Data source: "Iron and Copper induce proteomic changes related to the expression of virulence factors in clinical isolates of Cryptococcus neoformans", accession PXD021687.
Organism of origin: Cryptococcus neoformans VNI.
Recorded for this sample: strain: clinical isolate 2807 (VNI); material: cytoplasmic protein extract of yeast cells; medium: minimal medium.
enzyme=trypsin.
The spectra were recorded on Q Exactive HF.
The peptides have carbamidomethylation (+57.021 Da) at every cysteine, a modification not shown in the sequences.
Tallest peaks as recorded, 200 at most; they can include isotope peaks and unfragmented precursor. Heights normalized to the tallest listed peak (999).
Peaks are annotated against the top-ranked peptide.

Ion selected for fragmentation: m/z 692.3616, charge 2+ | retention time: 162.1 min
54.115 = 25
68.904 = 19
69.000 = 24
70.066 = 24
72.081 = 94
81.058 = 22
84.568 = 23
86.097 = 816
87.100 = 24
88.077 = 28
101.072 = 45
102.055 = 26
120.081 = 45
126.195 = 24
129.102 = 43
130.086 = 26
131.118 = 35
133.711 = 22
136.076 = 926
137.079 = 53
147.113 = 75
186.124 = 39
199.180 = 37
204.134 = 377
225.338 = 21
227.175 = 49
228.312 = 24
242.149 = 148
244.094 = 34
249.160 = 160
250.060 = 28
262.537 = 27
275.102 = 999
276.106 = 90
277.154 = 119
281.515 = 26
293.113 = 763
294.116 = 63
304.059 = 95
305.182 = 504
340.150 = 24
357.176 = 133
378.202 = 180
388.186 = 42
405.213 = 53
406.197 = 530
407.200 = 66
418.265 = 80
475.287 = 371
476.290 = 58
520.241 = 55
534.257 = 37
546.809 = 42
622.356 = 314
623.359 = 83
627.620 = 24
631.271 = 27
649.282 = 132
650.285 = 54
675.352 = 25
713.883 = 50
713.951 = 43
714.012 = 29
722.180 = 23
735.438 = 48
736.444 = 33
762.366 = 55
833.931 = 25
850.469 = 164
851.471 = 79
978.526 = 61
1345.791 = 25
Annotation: y1 147.113, y2 204.134, y3 305.182, y4 418.265, y5 475.287, y6 622.356, y7 735.438, y8 850.469, y9 978.526, b2 293.113, b3 406.197, b4 534.257, b5 649.282, b6 762.366, y1-H2O 129.102, y1-NH3 130.086, y2-H2O 186.124, b2-H2O 275.102, b3-H2O 388.186, b5-H2O 631.271, a1 102.055, a3 378.202, LQ internal 242.149, QD internal 244.094, YL-CO internal 249.160, YL internal 277.154, LQD internal 357.176, YLQ internal 405.213, YLQD internal 520.241, immonium L/I 86.097, immonium Q 101.072, immonium F 120.081, immonium Y 136.076, immonium L/I iso1 87.100, immonium Y iso1 137.079, b2-H2O iso1 276.106, b2 iso1 294.116, b3 iso1 407.200, y5 iso1 476.290, y6 iso1 623.359, b5 iso1 650.285, y7 iso1 736.444, y8 iso1 851.471
Suggested sequence: [Acetyl]-SYLQDLFGLTGK
Est. probability: 0.99
Theoretical neutral mass: 1382.7082 Da; Precursor mass error: +0.3 ppm; Cleavages seen: 10 of 11; Source protein: 2-deoxy-D-gluconate 3-dehydrogenase (CNAG_00126, J9VD96)